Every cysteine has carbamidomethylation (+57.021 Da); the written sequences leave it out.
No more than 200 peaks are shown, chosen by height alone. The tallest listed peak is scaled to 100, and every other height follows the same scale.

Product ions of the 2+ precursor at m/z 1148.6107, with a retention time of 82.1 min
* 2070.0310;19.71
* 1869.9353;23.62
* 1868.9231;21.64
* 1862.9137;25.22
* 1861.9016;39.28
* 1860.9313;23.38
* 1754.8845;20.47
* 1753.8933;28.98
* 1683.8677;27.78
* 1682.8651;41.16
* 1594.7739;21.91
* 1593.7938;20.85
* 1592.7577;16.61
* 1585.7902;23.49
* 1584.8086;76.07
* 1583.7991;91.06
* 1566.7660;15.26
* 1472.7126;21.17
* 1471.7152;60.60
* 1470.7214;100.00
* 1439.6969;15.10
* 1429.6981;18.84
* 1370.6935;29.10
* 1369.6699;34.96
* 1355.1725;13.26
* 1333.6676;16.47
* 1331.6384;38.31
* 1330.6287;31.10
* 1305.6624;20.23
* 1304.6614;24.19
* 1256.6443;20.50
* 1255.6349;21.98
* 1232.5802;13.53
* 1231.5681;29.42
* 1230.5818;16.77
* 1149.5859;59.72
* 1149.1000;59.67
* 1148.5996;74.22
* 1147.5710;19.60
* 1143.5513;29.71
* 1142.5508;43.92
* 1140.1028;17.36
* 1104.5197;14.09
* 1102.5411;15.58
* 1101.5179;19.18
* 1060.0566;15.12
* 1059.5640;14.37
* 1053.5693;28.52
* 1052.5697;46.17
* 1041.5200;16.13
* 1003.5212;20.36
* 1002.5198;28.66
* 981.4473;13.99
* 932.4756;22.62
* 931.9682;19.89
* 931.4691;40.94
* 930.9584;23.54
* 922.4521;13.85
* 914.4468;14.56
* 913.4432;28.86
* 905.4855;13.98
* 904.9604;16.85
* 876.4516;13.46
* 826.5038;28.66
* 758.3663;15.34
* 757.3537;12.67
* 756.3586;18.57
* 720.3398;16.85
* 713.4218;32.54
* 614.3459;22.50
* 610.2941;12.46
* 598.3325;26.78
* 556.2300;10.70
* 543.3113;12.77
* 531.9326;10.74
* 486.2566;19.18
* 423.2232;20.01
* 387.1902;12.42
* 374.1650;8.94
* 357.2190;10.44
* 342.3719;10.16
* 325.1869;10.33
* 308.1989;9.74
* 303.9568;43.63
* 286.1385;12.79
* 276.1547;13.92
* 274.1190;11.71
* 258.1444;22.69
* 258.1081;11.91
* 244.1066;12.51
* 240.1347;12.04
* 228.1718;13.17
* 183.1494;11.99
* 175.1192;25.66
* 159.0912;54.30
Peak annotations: 175.1192 (y1 +R); 598.3325 (y4 +YLF); 913.4432 (y7 +GEE); 1041.5200 (y8 +Q); 1142.5508 (y9 +T); 1255.6349 (y10 +L); 1369.6699 (y11 +N); 1470.7214 (y12 +T); 1583.7991 (y13 +I); 1682.8651 (y14 +V); 1753.8933 (y15 +A); 1868.9231 (y16 +D); 228.1718 (b2 +VK); 543.3113 (b5 +SLD); 614.3459 (b6 +A); 713.4218 (b7 +V); 826.5038 (b8 +I); 931.4691 (b17^2+); 1566.7660 (y13-NH3); 1052.5697 (b19-H2O^2+); 1140.1028 (prec-NH3^2+); 286.1385 (int DAV); 914.4468 (y7 13C); 931.9682 (b17^2+ 13C); 932.4756 (b17^2+ 13C2); 1143.5513 (y9 13C); 1256.6443 (y10 13C); 1471.7152 (y12 13C); 1472.7126 (y12 13C2); 1584.8086 (y13 13C); 1683.8677 (y14 13C); 1754.8845 (y15 13C); 1869.9353 (y16 13C)
First choice: VKSLDAVITNLTQGEEYLFR
Match confidence: 0.99
Other contenders: n/a
Modifications: none | Formula: C103H166N26O33 | Bonds covered: 14 of 19 | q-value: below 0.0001 | Measured neutral mass: 2295.207 Da

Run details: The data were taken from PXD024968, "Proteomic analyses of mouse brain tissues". The origin of the sample is Mus musculus. Proteins were digested with trypsin. Fragmentation: HCD; instrument: Q Exactive HF.